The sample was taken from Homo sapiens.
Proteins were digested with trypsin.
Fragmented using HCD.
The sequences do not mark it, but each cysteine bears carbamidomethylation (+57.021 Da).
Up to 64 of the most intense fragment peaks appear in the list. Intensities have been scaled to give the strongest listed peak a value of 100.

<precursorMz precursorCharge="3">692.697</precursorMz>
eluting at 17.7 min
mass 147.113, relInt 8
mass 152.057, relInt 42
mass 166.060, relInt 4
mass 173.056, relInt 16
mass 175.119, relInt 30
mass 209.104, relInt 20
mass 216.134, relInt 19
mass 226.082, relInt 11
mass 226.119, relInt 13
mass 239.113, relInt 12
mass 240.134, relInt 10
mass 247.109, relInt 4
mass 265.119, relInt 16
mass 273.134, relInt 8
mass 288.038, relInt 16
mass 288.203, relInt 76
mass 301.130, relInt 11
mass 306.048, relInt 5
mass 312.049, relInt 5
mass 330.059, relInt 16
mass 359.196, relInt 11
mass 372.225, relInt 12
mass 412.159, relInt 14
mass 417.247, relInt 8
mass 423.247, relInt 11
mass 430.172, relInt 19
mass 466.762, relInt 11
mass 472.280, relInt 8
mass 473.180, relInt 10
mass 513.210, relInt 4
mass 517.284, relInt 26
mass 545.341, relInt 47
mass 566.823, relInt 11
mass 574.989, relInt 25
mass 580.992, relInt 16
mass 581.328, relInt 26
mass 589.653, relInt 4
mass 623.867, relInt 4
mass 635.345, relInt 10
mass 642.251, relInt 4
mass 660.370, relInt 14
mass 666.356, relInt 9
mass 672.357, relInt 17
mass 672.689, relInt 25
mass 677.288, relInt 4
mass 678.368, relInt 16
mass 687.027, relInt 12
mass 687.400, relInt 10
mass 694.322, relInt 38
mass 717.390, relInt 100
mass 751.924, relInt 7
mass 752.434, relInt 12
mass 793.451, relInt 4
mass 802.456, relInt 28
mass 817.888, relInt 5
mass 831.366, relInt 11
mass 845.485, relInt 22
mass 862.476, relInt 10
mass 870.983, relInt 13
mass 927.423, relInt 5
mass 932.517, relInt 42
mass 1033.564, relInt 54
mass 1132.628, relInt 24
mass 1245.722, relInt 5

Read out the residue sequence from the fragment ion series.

With a charge of 3+, the precursor at m/z 692.697 amounts to 2075.069 Da as a neutral molecule.

y series, C-terminal end first, starting from the mass of water plus a proton (19.018):
y1 175.119: +156.101 = R
y2 288.203: +113.084 = L/I
y3 417.247: +129.044 = E
y4 545.341: +128.094 = K
y5 660.370: +115.029 = D
y6 717.390: +57.020 = G
y7 845.485: +128.095 = K
y8 932.517: +87.032 = S
y9 1033.564: +101.047 = T
y10 1132.628: +99.064 = V
y11 1245.722: +113.094 = L/I
Taking the last y ion from MH+ leaves 830.35 = a gap, left open

b series from the N-terminal end, starting value H+ (1.007):
b 173.056: +172.049 = a gap that may be D + G (this step gives no order)
b 473.180: +300.124 = a gap that may be H + Y, or N + W (this step gives no order)
b 831.366: +358.186 = a gap, left open

Putting the steps together: [172.049][300.124][358.186]LVTSKGDKELR. This is not a full sequence. Read L as L or I.

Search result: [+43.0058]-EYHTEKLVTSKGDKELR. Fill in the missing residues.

172.049 = [+43.0058]-E (calculated 172.048)
300.124 = YH (calculated 300.122)
358.186 = TEK (calculated 358.185)
Total: 2075.065 Da calculated, 2075.069 Da from the precursor.

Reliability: 99%
Fragment annotation: {"175.119": "y1", "288.203": "y2", "417.247": "y3", "545.341": "y4", "660.370": "y5", "717.390": "y6", "359.196": "y6^2", "845.485": "y7", "423.247": "y7^2", "932.517": "y8", "466.762": "y8^2", "1033.564": "y9", "517.284": "y9^2", "1132.628": "y10", "566.823": "y10^2", "1245.722": "y11", "687.400": "y12^2", "751.924": "y13^2", "802.456": "y14^2", "870.983": "y15^2", "580.992": "y15^3", "635.345": "y16^3", "173.056": "b1", "473.180": "b3", "831.366": "b6", "793.451": "y14-H2O^2", "862.476": "y15-NH3^2", "927.423": "b7-NH3", "687.027": "parent-NH3^3", "216.134": "SK internal", "239.113": "HT internal", "273.134": "YH-CO internal", "301.130": "YH internal", "472.280": "TEKL internal", "581.328": "y15^3 isotope"}